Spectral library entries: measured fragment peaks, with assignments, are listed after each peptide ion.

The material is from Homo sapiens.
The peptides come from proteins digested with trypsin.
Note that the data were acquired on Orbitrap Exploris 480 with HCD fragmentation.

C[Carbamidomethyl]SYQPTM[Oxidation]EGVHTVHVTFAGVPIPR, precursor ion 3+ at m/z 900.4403
120.119 5
120.174 6
133.043 9 a1
136.076 16 immonium Y
181.097 4
217.134 4
220.075 8 a2
227.296 83
230.059 6 b2-H2O
237.135 3 int. VH
245.128 5
248.070 27 b2
272.172 3 y2
292.129 8 int. YQ
383.139 4 a3
393.123 26 b3-H2O
411.133 27 b3
428.160 25
482.309 13 y4
539.191 34 b4
583.285 4
597.343 5 y11++
638.400 5 y6
704.372 7
709.435 10 y7
721.046 8
721.380 18
757.729 5
758.060 10
765.931 8 y14++
778.396 42
805.421 3
818.420 11
822.853 5
843.977 7 y16++
852.430 6
856.502 7 y8
871.886 5 b15++
873.105 6
879.109 4 prec-CH4SO+++
879.775 6
894.769 21 prec-NH3+++
908.496 4 y17++
922.909 4
957.552 25 y9
973.509 15 y18-NH3++
982.015 4 y18++
987.432 4 b17-NH3++
1031.554 4
1032.538 4 y19++
1033.040 9 y19++ isotope
1041.061 3
1049.065 36 y20-CH4SO++
1056.620 9 y10
1072.059 8 y20-H2O++
1072.557 13 y20-NH3++
1081.064 100 y20++
1101.565 4
1113.598 4
1136.579 15 y21-NH3++
1145.094 4 y21++
1145.594 8 y21++ isotope
1152.528 4
1193.679 9 y11
Confidence: 99%

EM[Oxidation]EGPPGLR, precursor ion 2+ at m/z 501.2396
120.081 18
120.922 4
129.102 10
136.076 9
147.113 6
162.085 3
171.149 19
173.128 6
174.564 4
175.119 9 y1
180.559 3
181.900 3
185.092 8
187.108 4
189.274 3
195.077 12
196.060 11
197.753 4
199.144 7
201.123 8
213.087 6
227.296 100
249.160 4
255.550 4
257.161 5
259.075 20 b2-H2O
270.169 5 y5++
270.670 5
275.172 5
276.156 4
282.108 9
306.618 4
345.226 6 y3
355.161 6
381.176 9 int. EGPP
386.680 4
405.821 5
442.277 13 y4
445.139 7 b4-H2O
445.218 5
451.738 6
463.338 4
503.294 15
539.329 17 y5
596.351 21 y6
602.360 6
604.342 17
673.399 10
703.409 11
704.589 4
707.381 4 y7-H2O
725.393 22 y7
790.441 17
800.463 6
802.440 30
894.162 5
1197.192 4
Confidence: 99%